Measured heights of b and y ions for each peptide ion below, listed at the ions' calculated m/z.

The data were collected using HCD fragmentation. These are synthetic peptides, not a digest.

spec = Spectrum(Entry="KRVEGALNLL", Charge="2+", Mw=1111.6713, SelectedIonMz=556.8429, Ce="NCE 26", x=[132.102, 245.186, 285.203, 321.190, 359.229, 377.732, 384.272, 434.754, 472.313, 491.296, 513.314, 570.336, 600.372, 641.373, 754.457, 868.500, 981.584, 984.584], intensity=[4, 21, 1, 1, 4, 6, 1, 71, 1, 100, 6, 2, 1, 9, 24, 48, 6, 1], ann=["y1", "y2", "b2", "b6++", "y3", "b7++", "b3", "b8++", "y4", "b9++", "b4", "b5", "y6", "b6", "b7", "b8", "b9", "y9"])

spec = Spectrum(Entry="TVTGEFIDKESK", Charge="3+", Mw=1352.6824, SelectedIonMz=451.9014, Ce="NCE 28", x=[147.113, 201.123, 234.145, 246.145, 302.171, 303.658, 360.200, 363.187, 433.735, 491.282, 498.256, 526.767, 577.290, 604.296, 606.309, 626.825, 635.304, 719.393, 866.462, 995.504, 1052.526], intensity=[3, 18, 13, 1, 1, 1, 1, 2, 7, 7, 6, 16, 100, 1, 15, 4, 1, 13, 15, 4, 3], ann=["y1", "b2", "y2", "y4++", "b3", "y5++", "y6++", "y3", "y7++", "y4", "y8++", "y9++", "y10++", "b11++", "y5", "y11++", "b6", "y6", "y7", "y8", "y9"])

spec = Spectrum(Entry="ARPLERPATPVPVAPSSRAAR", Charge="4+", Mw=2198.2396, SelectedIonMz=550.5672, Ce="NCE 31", x=[175.119, 228.146, 280.667, 317.193, 337.861, 362.217, 372.709, 403.235, 408.228, 429.251, 436.918, 473.294, 492.948, 496.785, 506.288, 544.981, 547.314, 555.823, 567.325, 594.846, 604.349, 643.372, 647.358, 652.038, 654.873, 658.041, 675.717, 690.391, 692.907, 728.425, 738.918, 744.411, 815.448], intensity=[12, 26, 2, 2, 7, 36, 13, 2, 6, 5, 1, 9, 3, 16, 45, 14, 17, 3, 5, 40, 26, 2, 2, 4, 5, 100, 7, 2, 12, 17, 23, 4, 7], ann=["y1", "b2", "y5++", "y3", "y10+++", "b6++", "y7++", "y12+++", "y8++", "b12+++", "y13+++", "y4", "y15+++", "b9++", "y10++", "y16+++", "b16+++", "y11++", "b5", "b11++", "y12++", "b12++", "y6", "b19+++", "y13++", "y19+++", "b20+++", "y14++", "b13++", "b14++", "y15++", "y7", "y8"])

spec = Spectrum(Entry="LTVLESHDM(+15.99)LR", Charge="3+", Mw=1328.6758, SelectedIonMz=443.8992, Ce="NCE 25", x=[175.119, 215.139, 288.203, 314.207, 344.166, 387.682, 435.238, 452.203, 508.745, 550.265, 558.279, 608.803, 687.324, 774.356, 903.399, 1016.483, 1042.487], intensity=[2, 28, 1, 4, 5, 15, 4, 20, 70, 9, 100, 64, 8, 15, 15, 7, 1], ann=["y1", "b2", "y2", "b3", "y5++", "y6++", "y3", "y7++", "y8++", "y4", "y9++", "y10++", "y5", "y6", "y7", "y8", "b9"])

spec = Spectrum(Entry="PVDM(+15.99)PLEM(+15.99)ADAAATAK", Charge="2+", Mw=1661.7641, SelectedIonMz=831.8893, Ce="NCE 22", x=[147.113, 197.128, 218.150, 312.155, 319.198, 390.235, 459.191, 532.309, 602.798, 669.328, 676.315, 733.829, 798.370, 865.408, 994.451, 1131.470, 1204.588, 1466.650], intensity=[20, 20, 17, 23, 23, 19, 100, 20, 42, 28, 25, 28, 16, 29, 29, 14, 99, 17], ann=["y1", "b2", "y2", "b3", "y3", "y4", "b4", "y6", "y12++", "b6", "y13++", "y14++", "b7", "y9", "y10", "b10", "y12", "y14"])

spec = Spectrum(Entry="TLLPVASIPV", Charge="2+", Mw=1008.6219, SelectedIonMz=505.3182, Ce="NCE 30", x=[215.139, 328.223, 415.255, 524.344, 595.381, 682.413, 795.497], intensity=[100, 4, 1, 1, 2, 5, 1], ann=["y2", "y3", "y4", "b5", "b6", "y7", "y8"])

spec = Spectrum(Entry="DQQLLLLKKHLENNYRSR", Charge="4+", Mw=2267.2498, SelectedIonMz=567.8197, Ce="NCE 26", x=[175.119, 244.093, 291.161, 372.151, 396.867, 405.204, 439.565, 469.726, 482.264, 485.235, 519.958, 526.268, 557.653, 563.321, 581.315, 594.797, 595.348, 598.320, 609.372, 633.043, 658.845, 675.729, 711.404, 722.892, 779.434, 824.488, 835.976, 892.518, 1080.678], intensity=[1, 39, 1, 17, 12, 3, 4, 3, 6, 7, 11, 8, 31, 32, 1, 18, 66, 3, 1, 76, 8, 100, 2, 4, 4, 1, 4, 4, 1], ann=["y1", "b2", "y4++", "b3", "y9+++", "y6++", "y10+++", "y7++", "y11+++", "b4", "y12+++", "y8++", "y13+++", "b14+++", "y4", "y9++", "y14+++", "b5", "b10++", "y15+++", "y10++", "y16+++", "b6", "y11++", "y12++", "b7", "y13++", "y14++", "b9"])

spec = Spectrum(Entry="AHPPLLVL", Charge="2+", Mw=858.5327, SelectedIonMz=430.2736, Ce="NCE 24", x=[132.102, 209.103, 231.170, 315.192, 364.726, 516.293, 629.377, 651.444, 728.445], intensity=[48, 3, 22, 5, 9, 13, 100, 3, 64], ann=["y1", "b2", "y2", "b6++", "b7++", "b5", "b6", "y6", "b7"])

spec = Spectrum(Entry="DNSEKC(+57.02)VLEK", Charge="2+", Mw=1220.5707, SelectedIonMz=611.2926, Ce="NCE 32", x=[147.113, 230.077, 276.155, 317.109, 367.642, 388.720, 389.239, 417.177, 446.152, 453.242, 473.719, 488.308, 496.758, 538.240, 553.779, 574.247, 648.339, 734.277, 776.433, 833.346, 905.476, 946.430, 992.508, 1075.472], intensity=[100, 64, 70, 19, 3, 8, 44, 2, 10, 4, 2, 15, 66, 3, 88, 7, 65, 27, 53, 40, 31, 23, 44, 14], ann=["y1", "b2", "y2", "b3", "b6++", "y6++", "y3", "b7++", "b4", "y7++", "b8++", "y4", "y8++", "b9++", "y9++", "b5", "y5", "b6", "y6", "b7", "y7", "b8", "y8", "b9"])

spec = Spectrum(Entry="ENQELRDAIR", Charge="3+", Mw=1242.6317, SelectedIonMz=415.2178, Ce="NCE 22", x=[175.119, 180.124, 237.637, 244.093, 288.203, 315.688, 359.240, 372.230, 436.751, 474.267, 500.780, 557.802, 630.368], intensity=[5, 1, 1, 3, 12, 67, 9, 100, 98, 21, 89, 26, 1], ann=["y1", "y3++", "y4++", "b2", "y2", "y5++", "y3", "y6++", "y7++", "y4", "y8++", "y9++", "y5"])

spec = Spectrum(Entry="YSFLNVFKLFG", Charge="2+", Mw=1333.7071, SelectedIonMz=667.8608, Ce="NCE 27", x=[223.108, 251.103, 336.192, 398.171, 464.287, 469.279, 500.269, 511.255, 542.813, 556.811, 611.355, 625.298, 710.424, 724.366, 824.466, 871.435, 937.551, 999.530, 1084.619, 1112.614, 1171.651], intensity=[100, 38, 11, 31, 32, 3, 4, 10, 14, 9, 57, 8, 25, 19, 60, 8, 27, 14, 18, 52, 12], ann=["y2", "b2", "y3", "b3", "y4", "y8++", "b8++", "b4", "y9++", "b9++", "y5", "b5", "y6", "b6", "y7", "b7", "y8", "b8", "y9", "b9", "y10"])

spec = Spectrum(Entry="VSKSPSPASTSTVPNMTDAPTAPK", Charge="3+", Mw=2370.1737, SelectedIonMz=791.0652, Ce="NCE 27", x=[147.113, 187.108, 244.166, 315.203, 377.708, 402.235, 421.224, 471.748, 499.287, 513.303, 515.264, 565.788, 571.779, 584.340, 586.320, 615.322, 621.313, 699.367, 715.353, 720.870, 754.409, 786.390, 800.415, 841.441, 893.438, 894.428, 931.455, 942.489, 985.480, 1029.521, 1045.498, 1130.569, 1142.551, 1229.637, 1241.620, 1342.667, 1429.699], intensity=[1, 2, 8, 4, 1, 3, 1, 2, 1, 10, 1, 5, 78, 10, 5, 7, 6, 8, 1, 1, 3, 3, 13, 3, 1, 1, 9, 3, 1, 3, 8, 9, 100, 25, 4, 2, 1], ann=["y1", "b2", "y2", "y3", "b8++", "b4", "b9++", "b10++", "b5", "y5", "b11++", "b12++", "y11++", "y6", "b6", "b13++", "y12++", "y7", "y14++", "b15++", "b8", "b16++", "y8", "b9", "y18++", "b18++", "y9", "b10", "y20++", "b11", "y10", "b12", "y11", "b13", "y12", "y13", "y14"])

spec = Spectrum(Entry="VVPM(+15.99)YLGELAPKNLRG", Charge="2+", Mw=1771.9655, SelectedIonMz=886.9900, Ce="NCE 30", x=[199.144, 232.140, 345.224, 459.267, 527.804, 584.346, 587.362, 606.296, 665.878, 684.415, 719.380, 739.395, 755.452, 787.922, 837.456, 868.536, 905.444, 997.579, 1054.600, 1167.684, 1330.748, 1477.783, 1574.836], intensity=[4, 1, 2, 3, 1, 1, 1, 2, 4, 33, 2, 4, 20, 100, 2, 15, 1, 7, 30, 13, 13, 2, 4], ann=["b2", "y2", "y3", "y4", "y10++", "y11++", "y5", "b5", "y12++", "y6", "b6", "y13++", "y7", "y14++", "y15++", "y8", "b8", "y9", "y10", "y11", "y12", "y13", "y14"])

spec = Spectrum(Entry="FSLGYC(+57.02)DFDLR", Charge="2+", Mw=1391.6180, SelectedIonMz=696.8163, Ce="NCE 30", x=[175.119, 235.108, 288.203, 403.230, 405.213, 413.182, 494.713, 550.298, 579.766, 665.325, 825.356, 988.419, 1045.441, 1158.525, 1245.557], intensity=[16, 27, 49, 5, 5, 5, 10, 15, 13, 22, 53, 34, 100, 24, 14], ann=["y1", "b2", "y2", "y3", "b4", "y6++", "y7++", "y4", "y9++", "y5", "y6", "y7", "y8", "y9", "y10"])